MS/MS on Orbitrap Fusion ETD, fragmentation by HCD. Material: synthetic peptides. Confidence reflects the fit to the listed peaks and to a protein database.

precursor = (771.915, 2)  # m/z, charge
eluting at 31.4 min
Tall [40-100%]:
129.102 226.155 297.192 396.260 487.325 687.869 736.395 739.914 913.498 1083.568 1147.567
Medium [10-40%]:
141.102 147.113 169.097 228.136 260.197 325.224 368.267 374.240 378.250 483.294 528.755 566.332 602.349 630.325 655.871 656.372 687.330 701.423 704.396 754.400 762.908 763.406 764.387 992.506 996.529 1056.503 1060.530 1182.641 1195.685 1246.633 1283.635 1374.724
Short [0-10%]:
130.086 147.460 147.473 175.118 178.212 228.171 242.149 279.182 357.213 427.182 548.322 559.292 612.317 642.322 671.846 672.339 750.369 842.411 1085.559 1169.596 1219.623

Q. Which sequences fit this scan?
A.
- APKVSM[+15.9949]PDVDLNLK, 0.99

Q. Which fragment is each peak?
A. 147.113 y1+, 260.197 y2+, 374.240 y3+, 487.325 y4+, 602.349 y5+, 701.423 y6+, 913.498 y8+, 1060.530 y9+, 1147.567 y10+, 1246.633 y11+, 1374.724 y12+, 687.869 y12++, 736.395 y13++, 169.097 b2+, 297.192 b3+, 396.260 b4+, 483.294 b5+, 630.325 b6+, 842.411 b8+, 1056.503 b10+, 528.755 b10++, 1169.596 b11+, 1283.635 b12+, 642.322 b12++, 129.102 y1-H2O+, 130.086 y1-NH3+, 357.213 y3-NH3+, 996.529 y9-CH4SO+, 1083.568 y10-CH4SO+, 1182.641 y11-CH4SO+, 655.871 y12-CH4SO++, 704.396 y13-CH4SO++, 279.182 b3-H2O+, 378.250 b4-H2O+, 566.332 b6-CH4SO+, 612.317 b6-H2O+, 992.506 b10-CH4SO+, 1219.623 b12-CH4SO+, 141.102 a2+, 368.267 a4+, 739.914 prec-CH4SO++, 762.908 prec-H2O++, 763.406 prec-NH3++, 226.155 internal-PK, 228.136 internal-LN, 228.171 internal-KV, 325.224 internal-PKV, 427.182 internal-PDVD, 559.292 internal-PKVSM[+15.9949], 656.372 y12-CH4SO++ isotope

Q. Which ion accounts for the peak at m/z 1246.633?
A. mz=1246.633; ion=y11+; description=the last 11 residues (VSMPDVDLNLK), charge 1+

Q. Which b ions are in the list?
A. b2, b3, b4, b5, b6, b8, b10, b11 and b12.

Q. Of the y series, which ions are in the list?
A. y1, y2, y3, y4, y5, y6, y8, y9, y10, y11, y12 and y13.